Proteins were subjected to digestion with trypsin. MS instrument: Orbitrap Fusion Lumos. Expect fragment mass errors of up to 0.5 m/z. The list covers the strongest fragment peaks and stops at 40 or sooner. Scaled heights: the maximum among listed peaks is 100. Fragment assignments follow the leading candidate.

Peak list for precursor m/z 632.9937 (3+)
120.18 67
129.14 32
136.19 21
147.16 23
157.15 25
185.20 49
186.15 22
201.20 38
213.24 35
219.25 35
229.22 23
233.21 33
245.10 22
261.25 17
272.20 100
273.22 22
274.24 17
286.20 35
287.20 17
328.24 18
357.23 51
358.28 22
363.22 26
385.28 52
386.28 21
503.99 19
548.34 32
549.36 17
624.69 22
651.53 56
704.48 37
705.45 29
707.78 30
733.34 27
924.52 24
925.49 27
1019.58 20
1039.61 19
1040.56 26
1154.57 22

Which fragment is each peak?
m/z 147.16: y1
m/z 363.22: y3
m/z 548.34: y4
m/z 704.48: y6
m/z 924.52: y8
m/z 1039.61: y9
m/z 707.78: y12^2
m/z 157.15: b2
m/z 272.20: b3
m/z 385.28: b4
m/z 357.23: a4
m/z 129.14: a2 or y1-18
m/z 120.18: imm(F)
m/z 136.19: imm(Y)

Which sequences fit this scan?
1. VGDIVIFNDGYGVK(cam)SEK	high

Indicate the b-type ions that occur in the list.
b2, b3 and b4.

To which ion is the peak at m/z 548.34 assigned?
m/z 548.34 is y4: the last 4 residues (KSEK), charge 1+.

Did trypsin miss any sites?
Count: 0.